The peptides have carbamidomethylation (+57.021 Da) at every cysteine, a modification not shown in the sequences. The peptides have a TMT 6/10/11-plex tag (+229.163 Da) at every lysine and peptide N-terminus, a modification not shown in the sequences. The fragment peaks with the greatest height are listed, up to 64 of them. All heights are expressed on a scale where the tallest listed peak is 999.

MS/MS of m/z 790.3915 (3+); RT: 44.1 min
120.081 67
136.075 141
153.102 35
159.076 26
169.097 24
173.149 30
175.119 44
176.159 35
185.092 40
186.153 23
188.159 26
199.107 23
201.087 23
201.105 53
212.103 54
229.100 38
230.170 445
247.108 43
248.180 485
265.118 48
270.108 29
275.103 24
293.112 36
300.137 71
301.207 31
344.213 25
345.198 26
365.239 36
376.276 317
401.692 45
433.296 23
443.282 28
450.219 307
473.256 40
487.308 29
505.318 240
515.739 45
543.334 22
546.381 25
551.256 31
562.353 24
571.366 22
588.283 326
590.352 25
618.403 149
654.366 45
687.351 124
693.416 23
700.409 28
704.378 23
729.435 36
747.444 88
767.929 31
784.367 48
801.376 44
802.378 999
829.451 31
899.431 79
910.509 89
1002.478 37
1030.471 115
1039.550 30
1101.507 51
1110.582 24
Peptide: NEDVDPMAASAEYELEK (firm, 99%)
Mods: only the fixed ones
Chemical formula: C96[13C]8H163N21[15N]2O37S
Share of listed intensity explained: 67%
Bonds covered: 15 of 16
Protein match: Neurabin-2 (Ppp1r9b, O35274)
Protein positions: 471-487
Species: Rattus norvegicus
Observed mass: 2368.153 Da
Stretches of unproven order: A9-S10
Matched peaks:
120.081 67 unknown
136.075 141 Y immonium
153.102 35 unknown
159.076 26 int(AS)
169.097 24 unknown
173.149 30 unknown
175.119 44 unknown
176.159 35 unknown
185.092 40 unknown
186.153 23 unknown
188.159 26 unknown
199.107 23 unknown
201.087 23 int(AE)
201.105 53 int(PM-CO)
212.103 54 unknown
229.100 38 int(PM)
230.170 445 whole tag
247.108 43 unknown
248.180 485 unknown
265.118 48 int(EY-CO)
270.108 29 unknown
275.103 24 int(EY-H2O)
293.112 36 int(EY)
300.137 71 int(PMA)
301.207 31 unknown
344.213 25 b1+
345.198 26 unknown
365.239 36 unknown
376.276 317 y1+
401.692 45 unknown
433.296 23 unknown
443.282 28 unknown
450.219 307 unknown
473.256 40 b2+
487.308 29 y2-H2O+
505.318 240 y2+
515.739 45 unknown
543.334 22 unknown
546.381 25 unknown
551.256 31 unknown
562.353 24 unknown
571.366 22 unknown
588.283 326 b3+
590.352 25 unknown
618.403 149 y3+
654.366 45 unknown
687.351 124 b4+
693.416 23 unknown
700.409 28 unknown
704.378 23 unknown
729.435 36 y4-H2O+
747.444 88 y4+
767.929 31 unknown
784.367 48 b5-H2O+
801.376 44 unknown
802.378 999 b5+
829.451 31 unknown
899.431 79 b6+
910.509 89 y5+
1002.478 37 a7+
1030.471 115 b7+
1039.550 30 y6+
1101.507 51 b8+
1110.582 24 y7+

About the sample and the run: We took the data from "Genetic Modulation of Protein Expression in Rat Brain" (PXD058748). Source species: Rattus norvegicus. The sample: material: whole brain. Peptides were produced with trypsin as the protease. Mass spectrometer: Orbitrap Fusion. Fragmentation method: HCD.